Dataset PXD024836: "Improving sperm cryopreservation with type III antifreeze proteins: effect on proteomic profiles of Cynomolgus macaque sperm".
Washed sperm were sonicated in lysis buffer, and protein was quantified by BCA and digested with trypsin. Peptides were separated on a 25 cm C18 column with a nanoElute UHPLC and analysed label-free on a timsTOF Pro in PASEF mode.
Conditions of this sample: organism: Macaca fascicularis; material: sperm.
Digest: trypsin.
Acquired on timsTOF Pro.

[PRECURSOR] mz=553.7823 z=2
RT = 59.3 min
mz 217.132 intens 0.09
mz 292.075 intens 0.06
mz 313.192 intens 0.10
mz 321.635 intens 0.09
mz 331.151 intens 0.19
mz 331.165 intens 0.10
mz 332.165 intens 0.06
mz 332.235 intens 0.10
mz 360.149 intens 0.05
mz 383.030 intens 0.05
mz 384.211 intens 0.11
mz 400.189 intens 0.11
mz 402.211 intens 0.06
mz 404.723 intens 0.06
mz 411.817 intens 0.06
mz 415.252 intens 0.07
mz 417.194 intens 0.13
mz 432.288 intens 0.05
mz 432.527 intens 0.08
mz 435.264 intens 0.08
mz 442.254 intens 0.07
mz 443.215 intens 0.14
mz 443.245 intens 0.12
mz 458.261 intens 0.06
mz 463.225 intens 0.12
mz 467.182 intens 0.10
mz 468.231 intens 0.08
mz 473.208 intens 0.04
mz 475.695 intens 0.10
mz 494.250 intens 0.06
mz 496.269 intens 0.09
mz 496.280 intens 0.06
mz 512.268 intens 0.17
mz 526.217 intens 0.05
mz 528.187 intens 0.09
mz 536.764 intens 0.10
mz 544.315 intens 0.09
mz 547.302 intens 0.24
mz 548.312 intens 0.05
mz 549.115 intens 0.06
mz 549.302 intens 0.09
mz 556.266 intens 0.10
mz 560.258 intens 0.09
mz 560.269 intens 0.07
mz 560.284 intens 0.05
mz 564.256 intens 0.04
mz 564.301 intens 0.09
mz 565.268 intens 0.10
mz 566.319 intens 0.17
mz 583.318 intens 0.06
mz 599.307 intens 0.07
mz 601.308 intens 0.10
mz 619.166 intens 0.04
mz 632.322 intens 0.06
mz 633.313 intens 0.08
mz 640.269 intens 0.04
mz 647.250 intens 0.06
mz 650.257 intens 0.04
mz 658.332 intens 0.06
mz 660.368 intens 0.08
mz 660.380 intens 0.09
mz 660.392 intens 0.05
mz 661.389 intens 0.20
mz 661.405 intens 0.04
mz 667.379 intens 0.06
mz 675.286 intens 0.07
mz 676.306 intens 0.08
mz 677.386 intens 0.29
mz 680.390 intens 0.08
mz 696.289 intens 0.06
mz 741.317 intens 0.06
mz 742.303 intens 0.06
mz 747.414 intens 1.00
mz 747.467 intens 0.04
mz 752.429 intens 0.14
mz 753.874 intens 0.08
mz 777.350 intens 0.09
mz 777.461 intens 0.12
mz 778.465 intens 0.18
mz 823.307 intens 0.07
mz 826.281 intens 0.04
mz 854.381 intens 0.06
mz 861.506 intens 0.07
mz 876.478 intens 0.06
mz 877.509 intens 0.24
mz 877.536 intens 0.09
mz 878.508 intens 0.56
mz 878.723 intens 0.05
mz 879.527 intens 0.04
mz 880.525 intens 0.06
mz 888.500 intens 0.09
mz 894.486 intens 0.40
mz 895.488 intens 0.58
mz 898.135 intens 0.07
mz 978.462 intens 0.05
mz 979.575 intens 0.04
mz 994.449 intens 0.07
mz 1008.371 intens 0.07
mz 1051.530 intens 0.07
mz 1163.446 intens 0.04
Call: DPFSLDTLAK (almost certain)
Mods: none
Elemental formula: C50H79N11O17
Share of listed intensity explained: 23%
Bonds covered: 6 of 9
Measured neutral mass: 1105.550 Da
Identified fragments: y7+ 747.41, y8+ 894.49, y5+ 547.30, SLDT internal 417.19, LDTL internal 443.25, b5+ 560.27, y4-NH3+ 415.25, b6+ 675.29, y9++ 496.28, y8-H2O+ 876.48, a3+ 332.17, y4+ 432.29, b3+ 360.15, y6+ 660.39